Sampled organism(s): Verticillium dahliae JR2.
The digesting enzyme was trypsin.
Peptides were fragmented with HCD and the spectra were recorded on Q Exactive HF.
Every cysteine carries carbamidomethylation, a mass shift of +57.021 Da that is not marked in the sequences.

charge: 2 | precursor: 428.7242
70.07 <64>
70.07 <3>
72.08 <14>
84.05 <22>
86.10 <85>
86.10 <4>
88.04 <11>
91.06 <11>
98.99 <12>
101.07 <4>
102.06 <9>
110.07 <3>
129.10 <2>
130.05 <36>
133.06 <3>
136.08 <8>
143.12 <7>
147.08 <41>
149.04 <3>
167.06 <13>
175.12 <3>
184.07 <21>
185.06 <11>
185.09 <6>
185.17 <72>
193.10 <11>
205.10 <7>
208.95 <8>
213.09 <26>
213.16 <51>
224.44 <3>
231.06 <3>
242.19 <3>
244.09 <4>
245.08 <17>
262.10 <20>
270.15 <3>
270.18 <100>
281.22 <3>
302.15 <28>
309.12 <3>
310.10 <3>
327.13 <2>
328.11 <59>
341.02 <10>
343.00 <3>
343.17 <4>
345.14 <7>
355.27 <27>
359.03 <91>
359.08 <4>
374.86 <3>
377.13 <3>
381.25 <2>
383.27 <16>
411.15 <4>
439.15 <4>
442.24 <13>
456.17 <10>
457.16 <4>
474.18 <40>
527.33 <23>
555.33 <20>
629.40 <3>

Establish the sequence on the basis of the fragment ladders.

With a charge of 2+, the precursor at m/z 428.7242 amounts to 855.434 Da as a neutral molecule.

y fragments, read from the C-terminus, starting with one water and one proton (19.018):
y1 147.08: +128.06 = Q
y2 262.10: +115.02 = D
y3 377.13: +115.03 = D
y4 474.18: +97.05 = P
From the final y ion to the whole peptide (MH+): 382.26 = a gap, left open

Stepping through the b ions from the N-terminus, beginning from a proton (1.007):
b2 213.16: +212.15 = a gap that may be L/I + V (this step gives no order)
b3 270.18: +57.02 = G
b4 383.27: +113.09 = L/I

Reading, N- to C-terminus: <gap 212.15>GLPDDQ (unresolved stretches are given as masses). Read L as L or I.

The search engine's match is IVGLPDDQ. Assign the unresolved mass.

212.15 = IV (calculated 212.152)
Peptide mass: 855.434 Da (calculated).

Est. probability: 0.99
Ion assignments:
ion	m/z
P immonium	70.07
V immonium	72.08
Q-17 immonium	84.05
L/I immonium	86.10
D immonium	88.04
Q immonium	101.07
y1-17	130.05
y1	147.08
int(PD-28)	185.09
a2	185.17
int(PD)	213.09
b2	213.16
int(DD)	231.06
a3	242.19
y2-18	244.09
y2-17	245.08
y2	262.10
b3	270.18
int(PDD)	328.11
a4	355.27
y3	377.13
b4	383.27
y4-18	456.17
y4-17	457.16
y4	474.18